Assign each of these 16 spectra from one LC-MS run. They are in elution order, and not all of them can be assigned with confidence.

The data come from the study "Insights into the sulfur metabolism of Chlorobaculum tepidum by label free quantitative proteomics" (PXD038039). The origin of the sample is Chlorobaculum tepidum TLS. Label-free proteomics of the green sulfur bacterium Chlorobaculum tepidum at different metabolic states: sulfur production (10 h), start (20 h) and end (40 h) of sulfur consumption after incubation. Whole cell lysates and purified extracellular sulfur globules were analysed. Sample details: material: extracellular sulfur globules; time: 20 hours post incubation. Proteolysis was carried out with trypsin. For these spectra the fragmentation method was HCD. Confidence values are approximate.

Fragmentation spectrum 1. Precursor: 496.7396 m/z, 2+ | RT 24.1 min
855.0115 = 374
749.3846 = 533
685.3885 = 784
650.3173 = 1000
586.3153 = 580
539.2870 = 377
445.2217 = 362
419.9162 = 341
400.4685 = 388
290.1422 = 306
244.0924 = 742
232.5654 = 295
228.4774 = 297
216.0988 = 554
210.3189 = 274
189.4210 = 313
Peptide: NEVADM(ox)AVK
Certainty: strong
Source protein: ATP synthase subunit b (atpF, Q8KGE9) | Protein positions: 136-144 | Taxon: Chlorobaculum tepidum | Neutral mass: 991.465 Da | Order not shown by the fragments: N1-E2, D5-K9
Fragment assignments: a_2 (216.0988), b_2 (244.0924), y_5^2 (290.1422), y_6-CH4SO (586.3153), y_6 (650.3173), y_7-CH4SO (685.3885), y_7 (749.3846)

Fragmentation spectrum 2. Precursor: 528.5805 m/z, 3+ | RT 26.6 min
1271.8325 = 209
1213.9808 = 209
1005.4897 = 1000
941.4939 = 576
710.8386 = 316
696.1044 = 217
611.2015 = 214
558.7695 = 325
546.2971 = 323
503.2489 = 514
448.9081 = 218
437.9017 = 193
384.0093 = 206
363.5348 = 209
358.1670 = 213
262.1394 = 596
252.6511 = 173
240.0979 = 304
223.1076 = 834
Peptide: YSAEQPEM(ox)KLEDK
Certainty: strong
Source protein: Glycogen synthase (glgA, Q8KAY6) | Protein positions: 280-292 | Taxon: Chlorobaculum tepidum | Neutral mass: 1582.720 Da | Order not shown by the fragments: S2-Q5, P6-E11, D12-K13
Fragment assignments: a_2 (223.1076), y_2 (262.1394), y_8^2 (503.2489), y_9-NH3^2 (558.7695), y_12^2 (710.8386), y_8-CH4SO (941.4939), y_8 (1005.4897)

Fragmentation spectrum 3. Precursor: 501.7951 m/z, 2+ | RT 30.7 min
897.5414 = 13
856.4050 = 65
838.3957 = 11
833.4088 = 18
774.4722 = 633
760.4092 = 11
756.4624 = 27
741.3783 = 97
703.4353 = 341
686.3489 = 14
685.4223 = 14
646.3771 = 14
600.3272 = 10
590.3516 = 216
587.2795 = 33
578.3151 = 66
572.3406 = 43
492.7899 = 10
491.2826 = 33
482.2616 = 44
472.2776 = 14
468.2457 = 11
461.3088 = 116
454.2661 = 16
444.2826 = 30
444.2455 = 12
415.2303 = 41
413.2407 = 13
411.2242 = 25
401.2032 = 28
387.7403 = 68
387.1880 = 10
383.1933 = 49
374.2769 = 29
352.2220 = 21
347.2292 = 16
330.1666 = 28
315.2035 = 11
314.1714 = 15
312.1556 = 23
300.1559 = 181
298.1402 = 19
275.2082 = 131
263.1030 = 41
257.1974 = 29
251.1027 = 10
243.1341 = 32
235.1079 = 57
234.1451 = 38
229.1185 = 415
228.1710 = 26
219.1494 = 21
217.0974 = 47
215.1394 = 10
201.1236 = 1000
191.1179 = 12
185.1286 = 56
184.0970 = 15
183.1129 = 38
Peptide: DLALESVKK
Certainty: very strong
Source protein: Periplasmic heavy metal sensor (CT1309, Q8KCV1) | Protein positions: 104-112 | Taxon: Chlorobaculum tepidum | Neutral mass: 1001.576 Da | Order not shown by the fragments: none
Fragment assignments: int(LA) (185.1286), a_2 (201.1236), int(LE-CO) (215.1394), int(VK) (228.1710), b_2 (229.1185), int(LE) (243.1341), y_2-H2O (257.1974), y_2 (275.2082), b_3 (300.1559), int(LES-H2O) (312.1556), int(ALE) (314.1714), int(SVK) (315.2035), int(LES) (330.1666), y_6^2 (352.2220), y_3 (374.2769), y_7^2 (387.7403), int(ALES) (401.2032), b_4 (413.2407), int(ESVK) (444.2455), y_8^2 (444.2826), y_4 (461.3088), parent-H2O^2 (492.7899), y_5-H2O (572.3406), y_5 (590.3516), y_6-H2O (685.4223), y_6 (703.4353), y_7-H2O (756.4624), y_7 (774.4722)
Likely co-fragmented peptide: FDYSGSISK, 2+, precursor 502.24. Ions: y_2 (234.1451), b_2 (263.1030), y_3 (347.2292), y_5 (491.2826), y_6 (578.3151), y_7 (741.3783), y_8 (856.4050)

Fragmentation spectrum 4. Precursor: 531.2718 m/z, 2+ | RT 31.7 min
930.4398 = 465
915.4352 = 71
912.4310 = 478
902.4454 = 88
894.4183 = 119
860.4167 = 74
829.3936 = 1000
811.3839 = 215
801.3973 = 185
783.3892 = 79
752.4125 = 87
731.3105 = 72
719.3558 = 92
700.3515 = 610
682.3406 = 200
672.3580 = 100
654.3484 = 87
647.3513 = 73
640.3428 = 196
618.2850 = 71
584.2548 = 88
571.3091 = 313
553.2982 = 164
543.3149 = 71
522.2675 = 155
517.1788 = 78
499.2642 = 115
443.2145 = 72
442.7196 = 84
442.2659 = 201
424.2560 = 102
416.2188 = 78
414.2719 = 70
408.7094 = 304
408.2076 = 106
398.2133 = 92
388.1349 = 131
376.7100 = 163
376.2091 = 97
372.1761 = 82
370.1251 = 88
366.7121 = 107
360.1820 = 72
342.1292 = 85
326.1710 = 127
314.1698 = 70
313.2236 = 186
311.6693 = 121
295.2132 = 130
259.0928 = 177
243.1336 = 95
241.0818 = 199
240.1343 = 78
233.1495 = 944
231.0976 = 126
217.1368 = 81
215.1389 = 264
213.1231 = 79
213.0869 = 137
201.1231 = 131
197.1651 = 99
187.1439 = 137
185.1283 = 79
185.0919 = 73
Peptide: KALEEEETL
Certainty: very strong
Source protein: Membrane protein, putative (CT1887, Q8KBA2) | Protein positions: 243-251 | Taxon: Chlorobaculum tepidum | Neutral mass: 1060.529 Da | Order not shown by the fragments: K1-L3
Fragment assignments: int(AL) (185.1283), int(ET-H2O) (213.0869), b_4-NH3^2 (213.1231), y_2-H2O (215.1389), int(ET) (231.0976), y_2 (233.1495), int(EE-H2O) (241.0818), int(LE) (243.1336), int(EE) (259.0928), b_3-H2O (295.2132), b_3 (313.2236), int(ALE) (314.1698), int(EEE-H2O) (370.1251), int(LEE) (372.1761), int(EEE) (388.1349), a_4 (414.2719), b_4-H2O (424.2560), b_4 (442.2659), int(ALEE) (443.2145), int(EEEE) (517.1788), parent-H2O^2 (522.2675), a_5 (543.3149), b_5-H2O (553.2982), b_5 (571.3091), a_6 (672.3580), b_6-H2O (682.3406), b_6 (700.3515), y_6-H2O (731.3105), a_7 (801.3973), b_7-H2O (811.3839), b_7 (829.3936), a_8 (902.4454), b_8-H2O (912.4310), y_8-H2O (915.4352), b_8 (930.4398)

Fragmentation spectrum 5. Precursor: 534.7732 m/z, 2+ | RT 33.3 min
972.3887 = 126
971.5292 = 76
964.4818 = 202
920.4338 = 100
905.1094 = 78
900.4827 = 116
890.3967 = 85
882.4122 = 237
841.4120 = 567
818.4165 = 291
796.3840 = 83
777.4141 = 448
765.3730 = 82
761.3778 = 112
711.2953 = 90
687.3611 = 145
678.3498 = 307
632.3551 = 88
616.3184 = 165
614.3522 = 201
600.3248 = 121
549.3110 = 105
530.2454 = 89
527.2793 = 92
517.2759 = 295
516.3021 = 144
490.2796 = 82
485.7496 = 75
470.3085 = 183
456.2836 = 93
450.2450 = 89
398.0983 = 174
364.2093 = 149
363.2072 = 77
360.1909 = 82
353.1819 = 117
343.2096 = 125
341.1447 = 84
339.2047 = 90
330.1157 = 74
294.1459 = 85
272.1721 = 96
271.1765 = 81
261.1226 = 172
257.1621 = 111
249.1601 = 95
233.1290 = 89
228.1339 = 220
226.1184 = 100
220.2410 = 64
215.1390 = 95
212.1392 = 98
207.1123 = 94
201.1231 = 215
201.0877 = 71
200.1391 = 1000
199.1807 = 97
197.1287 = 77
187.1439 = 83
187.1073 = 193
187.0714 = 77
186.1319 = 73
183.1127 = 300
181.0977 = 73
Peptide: NLYEM(ox)AALK
Certainty: strong
Source protein: Acetyl-coenzyme A carboxylase carboxyl transferase subunit alpha (accA, Q8KG09) | Protein positions: 196-204 | Taxon: Chlorobaculum tepidum | Neutral mass: 1067.532 Da | Order not shown by the fragments: N1-L2, M5-K9
Fragment assignments: a_2 (200.1391), b_2 (228.1339), a_3 (363.2072), y_5 (549.3110), y_6-CH4SO (614.3522), y_6 (678.3498), y_7-CH4SO (777.4141), y_7 (841.4120)

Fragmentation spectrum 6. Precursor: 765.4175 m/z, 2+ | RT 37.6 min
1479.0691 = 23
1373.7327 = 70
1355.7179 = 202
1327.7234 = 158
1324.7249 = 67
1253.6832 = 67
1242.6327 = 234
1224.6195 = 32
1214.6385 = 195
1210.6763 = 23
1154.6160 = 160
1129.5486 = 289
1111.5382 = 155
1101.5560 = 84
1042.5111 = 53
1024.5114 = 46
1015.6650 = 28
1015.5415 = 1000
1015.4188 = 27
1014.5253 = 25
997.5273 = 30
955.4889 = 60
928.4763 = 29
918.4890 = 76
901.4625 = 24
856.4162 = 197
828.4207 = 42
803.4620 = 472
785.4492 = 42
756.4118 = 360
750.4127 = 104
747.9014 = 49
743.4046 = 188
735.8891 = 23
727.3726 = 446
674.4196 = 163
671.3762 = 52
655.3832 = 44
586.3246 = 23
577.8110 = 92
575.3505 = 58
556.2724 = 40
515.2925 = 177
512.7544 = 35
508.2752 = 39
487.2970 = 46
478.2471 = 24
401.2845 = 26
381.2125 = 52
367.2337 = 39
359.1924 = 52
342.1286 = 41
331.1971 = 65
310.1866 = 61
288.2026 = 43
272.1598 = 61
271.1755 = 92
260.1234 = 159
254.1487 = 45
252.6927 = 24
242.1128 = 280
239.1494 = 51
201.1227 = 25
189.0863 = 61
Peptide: STAVRPDEVSSILR
Certainty: very strong
Source protein: ATP synthase subunit alpha (atpA, Q8KAW8) | Protein positions: 2-15 | Taxon: Chlorobaculum tepidum | Neutral mass: 1528.820 Da | Order not shown by the fragments: S1-T2
Fragment assignments: b_2 (189.0863), int(SI) (201.1227), b_3-H2O (242.1128), int(TAV-H2O) (254.1487), b_3 (260.1234), y_2-NH3 (271.1755), int(TAV) (272.1598), y_2 (288.2026), a_4 (331.1971), int(PDE) (342.1286), b_4 (359.1924), y_3 (401.2845), b_9^2 (478.2471), a_5 (487.2970), y_9^2 (508.2752), b_10-H2O^2 (512.7544), b_5 (515.2925), b_11-H2O^2 (556.2724), y_5 (575.3505), y_10-NH3^2 (577.8110), y_10^2 (586.3246), y_12^2 (671.3762), y_6 (674.4196), b_7 (727.3726), parent-H2O^2 (756.4118), y_7-H2O (785.4492), y_7 (803.4620), a_8 (828.4207), b_8 (856.4162), y_8-NH3 (901.4625), y_8 (918.4890), b_9 (955.4889), y_9-H2O (997.5273), a_10 (1014.5253), y_9 (1015.5415), b_10-H2O (1024.5114), b_10 (1042.5111), a_11 (1101.5560), b_11-H2O (1111.5382), b_11 (1129.5486), y_10-NH3 (1154.6160), a_12 (1214.6385), b_12-H2O (1224.6195), b_12 (1242.6327), y_11-NH3 (1253.6832), y_12-NH3 (1324.7249), a_13 (1327.7234), b_13 (1355.7179)

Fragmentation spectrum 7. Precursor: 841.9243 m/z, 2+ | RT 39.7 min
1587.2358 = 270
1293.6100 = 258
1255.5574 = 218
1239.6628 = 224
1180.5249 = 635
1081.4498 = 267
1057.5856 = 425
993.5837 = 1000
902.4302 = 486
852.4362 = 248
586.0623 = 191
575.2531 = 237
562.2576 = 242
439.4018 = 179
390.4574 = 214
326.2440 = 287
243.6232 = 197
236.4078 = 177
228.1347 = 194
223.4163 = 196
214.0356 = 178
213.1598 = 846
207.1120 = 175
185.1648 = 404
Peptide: VIILYDSM(ox)AVGGSADR
Certainty: strong
Source protein: Uncharacterized protein (CT1482, Q8KCE0) | Protein positions: 11-26 | Taxon: Chlorobaculum tepidum | Neutral mass: 1681.834 Da | Order not shown by the fragments: V1-I2, L4-Y5, D6-V10, G11-R16
Fragment assignments: a_2 (185.1648), b_2 (213.1598), int(AVG) (228.1347), b_3 (326.2440), y_6 (562.2576), y_10-CH4SO (902.4302), b_10-CH4SO (1057.5856), y_11 (1081.4498), y_12-CH4SO (1180.5249), y_13-CH4SO (1293.6100)

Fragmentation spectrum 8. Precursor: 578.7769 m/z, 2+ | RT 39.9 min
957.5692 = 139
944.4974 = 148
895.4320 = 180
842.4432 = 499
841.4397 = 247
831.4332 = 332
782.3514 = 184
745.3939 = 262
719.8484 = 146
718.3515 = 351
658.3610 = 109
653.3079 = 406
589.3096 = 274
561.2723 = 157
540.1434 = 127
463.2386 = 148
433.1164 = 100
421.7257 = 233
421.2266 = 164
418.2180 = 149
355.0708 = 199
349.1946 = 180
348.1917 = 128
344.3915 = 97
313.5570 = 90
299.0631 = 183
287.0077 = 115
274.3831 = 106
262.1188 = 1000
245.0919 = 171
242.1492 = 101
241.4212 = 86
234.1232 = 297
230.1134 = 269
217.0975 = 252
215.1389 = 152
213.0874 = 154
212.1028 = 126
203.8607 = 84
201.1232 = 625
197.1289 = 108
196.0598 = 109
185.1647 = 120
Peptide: FNLEFSM(ox)PR
Certainty: strong
Source protein: PNPLA domain-containing protein (CT1556, Q8KC70) | Protein positions: 572-580 | Taxon: Chlorobaculum tepidum | Neutral mass: 1155.539 Da | Order not shown by the fragments: F1-N2, F5-R9
Fragment assignments: a_2 (234.1232), b_2-NH3 (245.0919), b_2 (262.1188), y_5-CH4SO (589.3096), y_5 (653.3079), y_6-CH4SO (718.3515), y_6 (782.3514), y_7-CH4SO (831.4332), y_7 (895.4320)

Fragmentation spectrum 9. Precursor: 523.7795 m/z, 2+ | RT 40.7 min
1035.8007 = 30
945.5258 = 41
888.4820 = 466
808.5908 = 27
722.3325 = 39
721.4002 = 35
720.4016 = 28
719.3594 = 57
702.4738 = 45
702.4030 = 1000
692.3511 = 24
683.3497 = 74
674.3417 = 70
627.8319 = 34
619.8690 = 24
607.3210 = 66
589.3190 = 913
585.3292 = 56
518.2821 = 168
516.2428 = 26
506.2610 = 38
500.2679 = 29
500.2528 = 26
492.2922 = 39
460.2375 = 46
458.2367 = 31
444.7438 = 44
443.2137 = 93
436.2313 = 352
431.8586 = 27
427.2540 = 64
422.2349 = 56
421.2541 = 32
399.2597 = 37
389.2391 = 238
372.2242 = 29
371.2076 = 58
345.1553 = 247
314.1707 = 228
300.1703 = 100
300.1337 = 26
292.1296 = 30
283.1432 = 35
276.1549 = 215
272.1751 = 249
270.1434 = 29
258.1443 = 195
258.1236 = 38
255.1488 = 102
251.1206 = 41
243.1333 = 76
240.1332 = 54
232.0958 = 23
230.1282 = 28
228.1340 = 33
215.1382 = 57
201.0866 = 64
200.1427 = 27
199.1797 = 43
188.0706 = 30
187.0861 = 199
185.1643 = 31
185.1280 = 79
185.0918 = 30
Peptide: SAWLAEIEK
Certainty: very strong
Source protein: Acetolactate synthase (ilvB, Q8KER5) | Protein positions: 345-353 | Taxon: Chlorobaculum tepidum | Neutral mass: 1045.544 Da | Order not shown by the fragments: S1-A2, E8-K9
Fragment assignments: int(LA) (185.1280), int(AE) (201.0866), int(EI-CO) (215.1382), int(AW-CO) (230.1282), int(EI) (243.1333), int(AW) (258.1236), y_2-H2O (258.1443), int(WL-CO) (272.1751), y_2 (276.1549), int(WL) (300.1703), int(LAE) (314.1707), b_3 (345.1553), int(AWL) (371.2076), y_3 (389.2391), int(LAEI) (427.2540), y_7-NH3^2 (436.2313), int(AEIE) (443.2137), y_7^2 (444.7438), b_4 (458.2367), int(WLAE) (500.2528), y_4-H2O (500.2679), y_4 (518.2821), y_5 (589.3190), y_6 (702.4030), y_7 (888.4820)

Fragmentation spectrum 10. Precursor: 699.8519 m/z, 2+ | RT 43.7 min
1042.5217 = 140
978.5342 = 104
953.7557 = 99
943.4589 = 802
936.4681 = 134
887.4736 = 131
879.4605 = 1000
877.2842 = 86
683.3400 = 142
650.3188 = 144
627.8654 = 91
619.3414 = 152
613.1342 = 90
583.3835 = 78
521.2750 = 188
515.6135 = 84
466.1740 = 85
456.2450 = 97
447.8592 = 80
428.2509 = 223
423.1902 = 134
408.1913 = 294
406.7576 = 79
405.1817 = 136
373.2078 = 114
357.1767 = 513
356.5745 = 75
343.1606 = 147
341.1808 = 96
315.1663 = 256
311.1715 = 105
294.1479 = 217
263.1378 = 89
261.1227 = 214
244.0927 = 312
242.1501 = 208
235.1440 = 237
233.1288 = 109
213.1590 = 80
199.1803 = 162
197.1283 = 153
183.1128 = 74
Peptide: LGADVPYFLEM(ox)K
Certainty: very strong
Source protein: 4-diphosphocytidyl-2-C-methyl-D-erythritol kinase (ispE, Q8KCC7) | Protein positions: 132-143 | Taxon: Chlorobaculum tepidum | Neutral mass: 1397.689 Da | Order not shown by the fragments: L1-A3, P6-Y7, F8-L9, M11-K12
Fragment assignments: b_3 (242.1501), int(GAD) (244.0927), y_2 (294.1479), int(GADV) (343.1606), b_4 (357.1767), y_3-H2O (405.1817), int(PYF) (408.1913), y_3 (423.1902), a_5 (428.2509), b_5 (456.2450), int(PYFL) (521.2750), y_5-CH4SO (619.3414), int(PYFLE) (650.3188), y_5 (683.3400), y_7-CH4SO (879.4605), y_7 (943.4589), y_8-CH4SO (978.5342), y_8 (1042.5217)

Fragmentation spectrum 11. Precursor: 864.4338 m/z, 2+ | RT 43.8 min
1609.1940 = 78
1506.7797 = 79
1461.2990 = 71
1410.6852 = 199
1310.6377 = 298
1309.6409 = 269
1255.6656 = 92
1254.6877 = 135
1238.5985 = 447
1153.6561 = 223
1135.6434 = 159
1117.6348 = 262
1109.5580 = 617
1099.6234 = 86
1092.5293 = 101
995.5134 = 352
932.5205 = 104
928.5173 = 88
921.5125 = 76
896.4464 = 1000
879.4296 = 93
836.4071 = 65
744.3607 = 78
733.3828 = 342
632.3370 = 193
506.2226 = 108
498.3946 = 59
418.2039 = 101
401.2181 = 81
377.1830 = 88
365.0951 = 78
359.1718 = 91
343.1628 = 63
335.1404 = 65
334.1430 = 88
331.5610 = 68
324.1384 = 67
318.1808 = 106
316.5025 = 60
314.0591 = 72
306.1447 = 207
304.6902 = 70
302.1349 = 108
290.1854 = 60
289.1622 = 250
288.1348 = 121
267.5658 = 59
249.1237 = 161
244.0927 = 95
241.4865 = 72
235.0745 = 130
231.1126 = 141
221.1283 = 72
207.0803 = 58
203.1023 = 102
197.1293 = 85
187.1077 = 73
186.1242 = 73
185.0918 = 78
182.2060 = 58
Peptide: LGFTAENVYTTLENR
Certainty: very strong
Source protein: Hydrogenase/sulfur reductase, gamma subunit (hydG-2, Q8KD07) | Protein positions: 226-240 | Taxon: Chlorobaculum tepidum | Neutral mass: 1726.853 Da | Order not shown by the fragments: L1-F3, T11-L12, N14-R15
Fragment assignments: int(TT-H2O) (185.0918), int(TT) (203.1023), int(FT-CO) (221.1283), int(FT-H2O) (231.1126), int(EN) (244.0927), int(FT) (249.1237), int(GFT-H2O) (288.1348), y_2 (289.1622), a_3 (290.1854), int(TAE) (302.1349), int(GFT) (306.1447), b_3 (318.1808), int(ENV) (343.1628), int(NVY) (377.1830), b_4-H2O (401.2181), y_3 (418.2039), int(ENVY) (506.2226), y_5 (632.3370), y_6 (733.3828), y_7 (896.4464), y_8 (995.5134), y_9-NH3 (1092.5293), y_9 (1109.5580), y_10 (1238.5985), y_11 (1309.6409), y_11 13C (1310.6377), y_12 (1410.6852)

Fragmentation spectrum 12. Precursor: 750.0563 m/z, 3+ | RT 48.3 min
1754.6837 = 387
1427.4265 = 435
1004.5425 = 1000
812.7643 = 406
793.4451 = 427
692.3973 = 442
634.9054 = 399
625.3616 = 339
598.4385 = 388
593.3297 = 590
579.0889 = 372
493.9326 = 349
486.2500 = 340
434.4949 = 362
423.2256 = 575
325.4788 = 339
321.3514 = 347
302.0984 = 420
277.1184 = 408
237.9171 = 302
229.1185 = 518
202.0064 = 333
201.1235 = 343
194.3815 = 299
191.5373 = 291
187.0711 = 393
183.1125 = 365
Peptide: LDGEVAALM(ox)LTNPNTVGIFEK
Certainty: strong
Source protein: Probable glycine dehydrogenase (decarboxylating) subunit 2 (gcvPB, Q8KAN3) | Protein positions: 203-223 | Taxon: Chlorobaculum tepidum | Neutral mass: 2247.147 Da | Order not shown by the fragments: L1-D2, G3-N12, P13-N14, G17-I18, F19-K21
Fragment assignments: a_2 (201.1235), b_2 (229.1185), int(DGE) (302.0984), y_3 (423.2256), y_5 (593.3297), y_6 (692.3973), y_7 (793.4451), y_9 (1004.5425)

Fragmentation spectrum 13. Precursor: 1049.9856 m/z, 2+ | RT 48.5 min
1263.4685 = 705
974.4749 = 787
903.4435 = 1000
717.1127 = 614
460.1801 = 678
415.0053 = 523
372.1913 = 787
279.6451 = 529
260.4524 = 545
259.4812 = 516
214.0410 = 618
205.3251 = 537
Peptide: (pyro)-QFLLM(ox)DTGGYAPENDTLSK
Certainty: weak
Neutral mass: 2097.957 Da
Fragment assignments: b_3 (372.1913), y_8 (903.4435), y_9 (974.4749)

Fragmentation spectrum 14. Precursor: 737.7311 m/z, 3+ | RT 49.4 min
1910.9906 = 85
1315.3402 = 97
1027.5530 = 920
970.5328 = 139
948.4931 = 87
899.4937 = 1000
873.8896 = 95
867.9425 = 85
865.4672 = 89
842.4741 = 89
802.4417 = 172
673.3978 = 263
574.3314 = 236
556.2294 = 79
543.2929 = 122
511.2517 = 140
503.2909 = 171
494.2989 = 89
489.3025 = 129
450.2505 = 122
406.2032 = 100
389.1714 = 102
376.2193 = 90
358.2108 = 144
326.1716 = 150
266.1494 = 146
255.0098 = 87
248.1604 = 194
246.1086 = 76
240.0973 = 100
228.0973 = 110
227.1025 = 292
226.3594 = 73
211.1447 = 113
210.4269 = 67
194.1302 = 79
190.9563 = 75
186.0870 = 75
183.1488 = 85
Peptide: SSAPSVPIFANIGAPEVAAGLSR
Certainty: strong
Source protein: Isopentenyl-diphosphate delta-isomerase (fni, Q8KFR5) | Protein positions: 120-142 | Taxon: Chlorobaculum tepidum | Neutral mass: 2210.171 Da | Order not shown by the fragments: S1-A3, P4-I12, A19-R23
Fragment assignments: int(PI-CO) (183.1488), int(AN) (186.0870), int(PI) (211.1447), int(PE) (227.1025), b_3-H2O (228.0973), b_3 (246.1086), int(PEV) (326.1716), y_3-NH3 (358.2108), y_9^2 (450.2505), int(PSVPI) (494.2989), y_5 (503.2909), b_6-H2O (511.2517), int(PIFAN) (543.2929), y_6 (574.3314), y_7 (673.3978), y_8 (802.4417), y_9 (899.4937), y_10 (970.5328), y_11 (1027.5530)

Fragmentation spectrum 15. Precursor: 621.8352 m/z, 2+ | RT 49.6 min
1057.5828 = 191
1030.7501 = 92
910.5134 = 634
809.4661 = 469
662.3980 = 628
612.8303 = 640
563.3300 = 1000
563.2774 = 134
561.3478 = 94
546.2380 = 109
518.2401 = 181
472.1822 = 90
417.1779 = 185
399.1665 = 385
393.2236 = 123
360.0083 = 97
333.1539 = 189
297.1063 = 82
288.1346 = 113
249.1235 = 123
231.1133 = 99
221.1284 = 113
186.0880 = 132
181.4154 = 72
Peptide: QGFTFVGIAFR
Certainty: very strong
Source protein: Thiol:disulfide interchange protein, thioredoxin family (CT1023, Q8KDM3) | Protein positions: 94-104 | Taxon: Chlorobaculum tepidum | Neutral mass: 1241.656 Da | Order not shown by the fragments: Q1-G2, G7-I8, A9-R11
Fragment assignments: b_2 (186.0880), int(FT-CO) (221.1284), int(FT-H2O) (231.1133), int(FT) (249.1235), b_3 (333.1539), y_3 (393.2236), b_4-NH3 (417.1779), y_5 (563.3300), parent-H2O^2 (612.8303), y_6 (662.3980), y_7 (809.4661), y_8 (910.5134), y_9 (1057.5828)

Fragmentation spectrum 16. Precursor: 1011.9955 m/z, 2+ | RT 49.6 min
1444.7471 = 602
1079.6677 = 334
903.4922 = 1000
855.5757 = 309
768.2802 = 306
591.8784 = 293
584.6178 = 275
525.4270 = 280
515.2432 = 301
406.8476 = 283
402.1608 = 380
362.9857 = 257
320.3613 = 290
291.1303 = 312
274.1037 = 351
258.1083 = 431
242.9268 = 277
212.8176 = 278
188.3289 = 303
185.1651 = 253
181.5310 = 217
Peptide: SGEQLPFDVM(ox)PFLNDAVK
Certainty: weak
Neutral mass: 2021.976 Da
Fragment assignments: b_3 (274.1037), b_4 (402.1608), b_5 (515.2432), y_8 (903.4922), y_13-CH4SO (1444.7471)